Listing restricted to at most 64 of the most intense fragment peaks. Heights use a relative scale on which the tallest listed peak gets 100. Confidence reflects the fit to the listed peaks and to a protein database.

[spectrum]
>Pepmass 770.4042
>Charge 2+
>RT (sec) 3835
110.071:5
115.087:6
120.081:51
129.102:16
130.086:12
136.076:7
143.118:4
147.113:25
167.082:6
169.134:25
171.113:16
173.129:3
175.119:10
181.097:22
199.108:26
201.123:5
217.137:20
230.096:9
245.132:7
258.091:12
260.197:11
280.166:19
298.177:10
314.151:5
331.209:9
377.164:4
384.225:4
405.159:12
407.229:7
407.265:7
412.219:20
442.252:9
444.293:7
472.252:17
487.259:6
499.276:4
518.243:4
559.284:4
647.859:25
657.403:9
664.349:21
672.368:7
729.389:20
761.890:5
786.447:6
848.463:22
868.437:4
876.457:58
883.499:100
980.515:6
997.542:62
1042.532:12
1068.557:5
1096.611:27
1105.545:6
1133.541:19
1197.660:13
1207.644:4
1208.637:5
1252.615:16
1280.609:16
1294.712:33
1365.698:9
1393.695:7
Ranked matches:
* RISDSIGFPC[Carbamidomethyl]FIK, confident
PTMs: carbamidomethylation on C10
Formula: C70H110N18O19S
Calculated monoisotopic mass: 1538.7915 Da
Share of listed intensity explained: 39%
Backbone bonds with an ion: 9 of 12
From protein: D-alanine--D-alanine ligase (ddl, A0A857DIT1)
Precursor neutral mass: 1538.794 Da
Fragment matches: 120.081 [immonium F], 129.102 [y1-18], 130.086 [y1-17], 147.113 [y1], 260.197 [y2], 405.159 [int(FPC[Carbamidomethyl])], 407.265 [y3], 472.252 [b4], 487.259 [b9(2+)], 518.243 [int(PC[Carbamidomethyl]FI)], 559.284 [b5], 664.349 [y5], 672.368 [b6], 729.389 [b7], 761.890 [precursor-17(2+)], 848.463 [a8], 868.437 [y7], 876.457 [b8], 1068.557 [y9], 1105.545 [a10], 1133.541 [b10], 1252.615 [y11-18], 1280.609 [b11], 1365.698 [y12-18], 1393.695 [b12]

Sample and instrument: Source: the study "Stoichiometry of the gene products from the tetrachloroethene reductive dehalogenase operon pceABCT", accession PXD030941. The biological material was derived from Dehalobacter restrictus. Proteins were proteolysed with trypsin. Instrument: Orbitrap Exploris 480; fragmentation: HCD.